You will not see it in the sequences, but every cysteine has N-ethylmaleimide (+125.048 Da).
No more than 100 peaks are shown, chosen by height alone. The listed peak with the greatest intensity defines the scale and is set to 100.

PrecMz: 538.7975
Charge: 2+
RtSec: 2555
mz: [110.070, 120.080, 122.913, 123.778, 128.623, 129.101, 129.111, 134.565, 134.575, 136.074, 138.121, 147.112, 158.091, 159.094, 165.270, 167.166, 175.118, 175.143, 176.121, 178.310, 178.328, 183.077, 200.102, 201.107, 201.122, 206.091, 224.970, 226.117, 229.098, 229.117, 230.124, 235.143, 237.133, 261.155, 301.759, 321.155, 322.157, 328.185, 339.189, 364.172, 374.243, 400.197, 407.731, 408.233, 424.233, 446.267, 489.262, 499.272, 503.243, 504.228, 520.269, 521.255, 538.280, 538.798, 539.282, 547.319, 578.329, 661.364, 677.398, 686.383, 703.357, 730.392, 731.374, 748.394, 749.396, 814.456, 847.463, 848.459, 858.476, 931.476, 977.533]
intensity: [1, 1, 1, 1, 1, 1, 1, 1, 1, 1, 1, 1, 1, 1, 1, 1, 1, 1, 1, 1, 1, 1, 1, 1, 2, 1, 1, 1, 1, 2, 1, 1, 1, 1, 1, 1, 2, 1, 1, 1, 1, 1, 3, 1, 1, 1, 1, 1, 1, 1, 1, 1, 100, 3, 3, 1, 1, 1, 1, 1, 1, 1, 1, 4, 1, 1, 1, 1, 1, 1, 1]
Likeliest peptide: VYHVGFINK, 99%
Explained intensity: 12%
Bond coverage: 7 of 8
Precursor neutral mass: 1075.580 Da
Peptide ends: one end was not made by the enzyme
Peak labels:
imm H: 110.070
imm F: 120.080
y1-H2O: 129.101
imm Y: 136.074
y1: 147.112
a2: 235.143
y2: 261.155
y3: 374.243
b3: 400.197
y7 2+: 407.731
y7 2+ M+1: 408.233
y8 2+: 489.262
b4: 499.272
precursor 2+: 538.798
y5: 578.329
y6: 677.398
b6: 703.357
y7: 814.456
y8: 977.533

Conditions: The study covers Yarrowia lipolytica and Rhodotorula toruloides. Sample conditions: strain: IFO0880; material: cells; method: label-free data-dependent acquisition, Orbitrap Fusion Lumos. The proteins had been digested by trypsin. Acquired with HCD fragmentation.